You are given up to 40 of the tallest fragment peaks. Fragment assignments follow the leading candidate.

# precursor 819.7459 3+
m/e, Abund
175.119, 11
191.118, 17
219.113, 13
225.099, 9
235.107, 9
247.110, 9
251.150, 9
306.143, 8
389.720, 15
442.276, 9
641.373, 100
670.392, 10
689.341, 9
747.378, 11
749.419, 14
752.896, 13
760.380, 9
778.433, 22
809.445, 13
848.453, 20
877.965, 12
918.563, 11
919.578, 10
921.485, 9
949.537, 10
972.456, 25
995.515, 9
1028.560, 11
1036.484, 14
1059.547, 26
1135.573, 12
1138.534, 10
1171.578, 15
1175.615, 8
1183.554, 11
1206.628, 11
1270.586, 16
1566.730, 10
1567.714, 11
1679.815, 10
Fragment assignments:
175.119,y1
641.373,y5
778.433,y6
389.720,y6++
1206.628,y10
752.896,y13++
809.445,y14++
877.965,y15++
921.485,y16++
219.113,b2
306.143,b3
1138.534,b10
1566.730,b14
1679.815,b15
191.118,a2
225.099,internal SH
235.107,internal FS
251.150,internal HL
Peptide: AFSYFSHLANIAEDLHPLQQR (very high)
Precursor mass error: -3.2 ppm | Share of listed intensity explained: 52% | Cleavages seen: 12 of 20 | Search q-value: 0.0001 | Protein match: Phosphoenolpyruvate carboxylase (ppc, A0ABX6EIP3) | Protein positions: 98-118 | Observed mass: 2456.216 Da | Order not fixed by the main ion series: A1-F2, Y4-F5, A9-N10, A12-D14, P17-Q20

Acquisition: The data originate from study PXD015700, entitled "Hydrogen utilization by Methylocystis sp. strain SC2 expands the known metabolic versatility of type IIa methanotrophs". The sample under study is from Methylocystis hydrogenophila. Conditions of this sample: strain: SC2; material: cells. The protease here was trypsin. For these measurements the instrument was Q Exactive.